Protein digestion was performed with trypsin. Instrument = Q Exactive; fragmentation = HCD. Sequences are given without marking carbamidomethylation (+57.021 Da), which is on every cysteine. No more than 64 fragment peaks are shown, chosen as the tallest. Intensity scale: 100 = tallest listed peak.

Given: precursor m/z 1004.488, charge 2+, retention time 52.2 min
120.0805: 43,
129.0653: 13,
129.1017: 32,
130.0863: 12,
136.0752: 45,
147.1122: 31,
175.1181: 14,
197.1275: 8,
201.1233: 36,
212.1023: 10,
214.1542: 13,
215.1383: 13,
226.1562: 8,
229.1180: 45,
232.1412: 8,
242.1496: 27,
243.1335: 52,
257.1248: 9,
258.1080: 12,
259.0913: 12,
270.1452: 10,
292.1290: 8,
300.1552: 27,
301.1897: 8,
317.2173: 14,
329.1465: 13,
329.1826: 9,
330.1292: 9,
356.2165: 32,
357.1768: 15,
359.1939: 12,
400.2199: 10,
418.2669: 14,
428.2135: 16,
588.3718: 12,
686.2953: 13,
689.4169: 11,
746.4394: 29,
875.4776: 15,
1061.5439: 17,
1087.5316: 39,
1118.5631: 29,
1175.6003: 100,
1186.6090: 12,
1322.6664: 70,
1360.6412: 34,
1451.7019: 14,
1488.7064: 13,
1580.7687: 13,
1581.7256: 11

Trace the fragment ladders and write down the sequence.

The precursor at m/z 1004.488 with charge 2+ has a neutral mass of 2006.961 Da.

Reading the y ions from the C-terminus, with water plus a proton (19.018) as the start:
y1 147.1122: +128.0944 = K
y3 317.2173: +170.1051 = a gap consistent with A + V, or G + L/I
y4 418.2669: +101.0496 = T
y6 588.3718: +170.1049 = a gap consistent with A + V, or G + L/I
y7 689.4169: +101.0451 = T
y8 746.4394: +57.0225 = G
y9 875.4776: +129.0382 = E
y? 1061.5439: +186.0663 = a gap consistent with W, or A + D, or E + G
y? 1118.5631: +57.0192 = G
y? 1175.6003: +57.0372 = G
y? 1322.6664: +147.0661 = F
y? 1451.7019: +129.0355 = E
Going from the last y ion to the whole peptide (MH+): 556.27 = residues left unassigned

Take a proton (1.007) as the start and read the b series from the N-terminus:
b2 229.1180: +228.1107 = a gap consistent with D + L/I, or E + V, or M + P
b3 300.1552: +71.0372 = A
b4 357.1768: +57.0216 = G
b5 428.2135: +71.0367 = A
b7 686.2953: +258.0818 = tentatively E + E

Across the two ladders, b 428.2135 to the complement of y 1451.7019: 129.06 = E

From these steps alone: <gap 228.1107>AGAEEFGG<gap 186.0663>EGT<gap 170.1049>T<gap 170.1051>K.

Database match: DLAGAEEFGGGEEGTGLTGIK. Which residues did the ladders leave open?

Gap 228.1107 -> DL (228.111)
Gap 186.0663 -> GE (186.064)
Gap 170.1049 -> GL (170.106)
Gap 170.1051 -> GI (170.106)
Total: 2006.943 Da calculated, 2006.961 Da from the precursor.

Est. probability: 90%
Peak assignments: y13 1175.6003; y14 1322.6664; b2 229.1180; imm F 120.0805; a2 201.1233; y1-H2O 129.1017; y1 147.1122; y8 746.4394; y12 1118.5631; internal LAG 242.1496; b3 300.1552; y11 1061.5439; b5 428.2135; y9 875.4776; b4 357.1768; y4 418.2669; y3 317.2173; y15 1451.7019; internal AG 129.0653; internal AGAE 329.1465; internal LT 215.1383; b7 686.2953; y6 588.3718; internal EE 259.0913; y1-NH3 130.0863; internal GAE 258.1080; y7 689.4169; a5 400.2199; internal AEE 330.1292; a4 329.1826; internal LT-H2O 197.1275